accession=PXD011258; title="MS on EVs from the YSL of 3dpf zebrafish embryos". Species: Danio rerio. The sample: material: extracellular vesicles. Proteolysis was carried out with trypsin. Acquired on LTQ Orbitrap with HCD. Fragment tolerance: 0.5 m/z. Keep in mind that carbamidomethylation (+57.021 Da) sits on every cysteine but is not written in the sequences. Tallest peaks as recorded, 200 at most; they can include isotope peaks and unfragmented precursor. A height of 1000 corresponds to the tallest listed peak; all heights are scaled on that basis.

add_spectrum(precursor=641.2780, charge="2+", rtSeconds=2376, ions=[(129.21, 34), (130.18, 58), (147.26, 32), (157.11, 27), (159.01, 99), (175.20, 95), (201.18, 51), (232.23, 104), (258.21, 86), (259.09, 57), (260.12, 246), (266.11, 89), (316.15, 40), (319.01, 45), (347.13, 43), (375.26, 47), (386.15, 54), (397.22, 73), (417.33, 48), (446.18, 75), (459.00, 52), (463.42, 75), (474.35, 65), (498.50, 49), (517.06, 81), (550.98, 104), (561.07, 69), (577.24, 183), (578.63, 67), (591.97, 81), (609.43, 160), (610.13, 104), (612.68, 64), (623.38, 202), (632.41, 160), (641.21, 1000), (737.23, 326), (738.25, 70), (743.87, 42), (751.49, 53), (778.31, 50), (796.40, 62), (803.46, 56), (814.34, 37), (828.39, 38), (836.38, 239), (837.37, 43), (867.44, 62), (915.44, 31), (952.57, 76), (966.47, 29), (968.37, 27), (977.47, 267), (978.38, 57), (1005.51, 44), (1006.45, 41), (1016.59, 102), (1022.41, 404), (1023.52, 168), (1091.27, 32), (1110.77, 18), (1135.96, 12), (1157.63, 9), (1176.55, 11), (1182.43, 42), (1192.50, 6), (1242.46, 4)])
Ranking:
1. VCWVCNGSGSR (secure, 99%)
Mods: only the fixed ones
Chemical formula: C51H80N18O17S2
Monoisotopic mass: 1280.5390 Da
Error: +1.9 ppm
Matched intensity: 37%
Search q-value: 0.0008
Measured neutral mass: 1280.541 Da
Peak assignments:
ion	m/z
y1	175.20
y6	577.24
y7	737.23
y8	836.38
y9	1022.41
y10	1182.43
y10²⁺	591.97
b2	260.12
b3	446.18
y1-H2O	157.11
y5²⁺ or a2	232.23
precursor-H2O²⁺	632.41
imm W	159.01
y7 isotope	738.25
y8 isotope	837.37
y9 isotope	1023.52